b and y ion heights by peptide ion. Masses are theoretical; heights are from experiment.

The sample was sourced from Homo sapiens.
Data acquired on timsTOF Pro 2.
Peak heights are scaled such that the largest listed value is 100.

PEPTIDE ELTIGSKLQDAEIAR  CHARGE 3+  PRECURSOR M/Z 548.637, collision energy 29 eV
243.13	20	b2
246.16	34	y2
280.16	10	y5++
344.18	48	b3
359.24	36	y3
401.71	66	y7++
488.28	25	y4
522.30	49	y9++
559.32	70	y5
565.81	23	y10++
594.32	97	y11++
650.86	100	y12++
674.35	29	y6
701.39	20	y13++
802.41	52	y7
915.49	43	y8
1043.58	9	y9
1130.62	21	y10
1156.62	24	b11
1187.64	43	y11

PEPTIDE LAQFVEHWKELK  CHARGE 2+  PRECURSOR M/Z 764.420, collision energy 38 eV
260.20	100	y2
313.19	39	b3
389.24	11	y3
460.26	44	b4
517.33	49	y4
559.32	11	b5
688.37	11	b6
703.41	42	y5
825.43	11	b7
840.47	45	y6
969.52	27	y7
1011.50	15	b8
1068.58	64	y8
1139.60	12	b9
1215.65	34	y9
1268.64	11	b10
1343.71	23	y10

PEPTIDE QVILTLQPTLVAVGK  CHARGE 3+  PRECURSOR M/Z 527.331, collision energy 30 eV
204.13	12	y2
303.20	62	y3
341.22	35	b3
374.24	25	y4
454.30	31	b4
473.31	45	y5
555.35	85	b5
586.39	44	y6
687.44	82	y7
784.49	100	y8
796.49	14	b7

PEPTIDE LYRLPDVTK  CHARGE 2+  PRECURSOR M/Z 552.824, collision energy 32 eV
248.16	61	y2
347.23	67	y3
433.26	76	b3
462.26	52	y4
546.34	39	b4
559.31	13	y5
672.39	12	y6
758.42	40	b6
857.49	29	b7
958.54	100	b8